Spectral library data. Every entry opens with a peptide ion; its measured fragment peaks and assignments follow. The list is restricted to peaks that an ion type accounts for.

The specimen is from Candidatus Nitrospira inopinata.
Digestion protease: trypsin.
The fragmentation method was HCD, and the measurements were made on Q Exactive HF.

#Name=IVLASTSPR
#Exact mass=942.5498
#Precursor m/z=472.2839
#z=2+
#mz RelativeIntensity assignment
830.476 0.028 y8
731.406 0.296 y7
618.322 0.162 y6
547.284 0.129 y5
460.251 0.025 y4
326.244 0.025 b3
255.145 0.047 y2-NH3
213.160 0.224 b2
185.165 0.389 a2
185.129 0.035 int LA
175.119 0.219 y1
158.093 0.023 y1-NH3
157.134 0.043 int LA-CO
112.087 0.076 imm(R-NH3)
86.097 1.000 imm(L/I)
74.061 0.029 imm(T)
72.082 0.184 imm(V)
70.066 0.237 imm(P)
Est. probability: 0.99

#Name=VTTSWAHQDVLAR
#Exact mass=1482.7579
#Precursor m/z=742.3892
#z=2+
#mz RelativeIntensity assignment
1283.652 0.267 y11
1182.605 0.292 y10
1095.572 0.336 y9
1026.465 0.087 b9
909.492 0.882 y8
838.455 1.000 y7
733.383 0.138 precursor-H2O²⁺
701.396 0.538 y6
692.854 0.334 y12²⁺
642.329 0.377 y11²⁺
633.324 0.121 y11-H2O²⁺
628.308 0.070 b6-H2O
591.806 0.297 y10²⁺
573.337 0.274 y5
557.275 0.072 b5-H2O
548.289 0.174 y9²⁺
458.310 0.359 y4
455.250 0.141 y8²⁺
419.731 0.358 y7²⁺
371.194 0.144 b4-H2O
359.242 0.121 y3
284.161 0.167 b3-H2O
246.157 0.115 y2
209.104 0.062 int AH
201.124 0.224 b2
183.113 0.134 b2-H2O
175.119 0.375 y1
173.129 0.194 a2
159.092 0.200 imm(W)
110.072 0.319 imm(H)
Est. probability: 0.99

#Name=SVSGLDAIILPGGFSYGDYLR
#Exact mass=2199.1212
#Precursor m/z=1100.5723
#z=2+
#mz RelativeIntensity assignment
1756.893 0.053 y16
1641.867 0.054 y15
1570.827 0.094 y14
1457.745 0.370 y13
1344.661 0.318 y12
1326.650 0.029 y12-H2O
1231.577 1.000 y11
1214.553 0.033 y11-NH3
1213.566 0.033 y11-H2O
1134.524 0.054 y10
1077.495 0.025 y9
873.408 0.026 y7
856.480 0.028 b9
838.467 0.041 b9-H2O
743.395 0.054 b8
725.385 0.102 b8-H2O
630.311 0.073 b7
612.300 0.217 b7-H2O
602.319 0.024 a7
559.273 0.025 b6
541.263 0.099 b6-H2O
451.267 0.160 y3
426.236 0.054 b5-H2O
413.241 0.027 int LDAI
373.173 0.094 int SGLD
357.213 0.036 int VSGL
357.178 0.032 int GLDA
313.151 0.052 b4-H2O
300.156 0.042 int LDA
258.145 0.037 int SGL
244.130 0.024 int VSG
240.135 0.024 int SGL-H2O
227.176 0.023 int II
226.119 0.030 int VSG-H2O
187.108 0.024 b2
175.119 0.077 y1
159.113 0.025 a2
Est. probability: 0.95

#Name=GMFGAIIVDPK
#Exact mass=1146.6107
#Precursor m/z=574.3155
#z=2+
#mz RelativeIntensity assignment
959.558 0.125 y9
812.489 0.264 y8
755.468 0.084 y7
684.431 0.160 y6
571.346 0.194 y5
464.197 0.044 b5
458.262 0.102 y4
441.271 0.025 int IIVD
436.202 0.028 a5
389.220 0.076 int FGAI
359.193 0.110 y3
355.235 0.081 int GAII
336.138 0.028 b3
328.186 0.049 int IVD
276.135 0.141 int FGA
244.166 1.000 y2
242.150 0.092 int GAI
227.176 0.038 int II
226.155 0.112 y2-H2O
205.098 0.139 int FG
199.181 0.034 int II-CO
189.070 0.187 b2
185.129 0.029 int AI
177.103 0.041 int FG-CO
161.075 0.305 a2
157.134 0.031 int AI-CO
147.113 0.058 y1
129.103 0.099 y1-H2O
120.081 0.774 imm(F)
104.053 0.032 imm(M)
86.097 0.212 imm(L/I)
84.082 0.092 imm(K-NH3)
Est. probability: 0.99

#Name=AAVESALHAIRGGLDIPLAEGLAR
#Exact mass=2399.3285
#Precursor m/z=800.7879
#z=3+
#mz RelativeIntensity assignment
1461.783 0.088 b15
1281.722 0.103 y13
1129.638 0.288 y22²⁺
1080.102 1.000 y21²⁺
1071.097 0.124 y21-H2O²⁺
1054.593 0.077 y10
1015.581 0.938 y20²⁺
972.065 0.402 y19²⁺
939.564 0.503 y9
936.548 0.592 y18²⁺
880.004 0.979 y17²⁺
826.480 0.880 y8
811.475 0.474 y16²⁺
787.938 0.124 b16²⁺
779.405 0.102 b8
775.957 0.131 y15²⁺
753.427 0.175 y22³⁺
731.395 0.530 b15²⁺
729.427 0.138 y7
720.407 0.081 y21³⁺
719.414 0.125 y14²⁺
616.343 0.189 y6
529.263 0.093 b6
511.252 0.116 b6-H2O
416.262 0.203 y4
413.744 0.287 y8²⁺
390.210 0.097 b8²⁺
371.194 0.134 b4
343.198 0.075 a4
242.151 0.291 b3
229.119 0.207 int VE
201.123 0.075 int VE-CO
175.119 0.279 y1
Est. probability: 0.99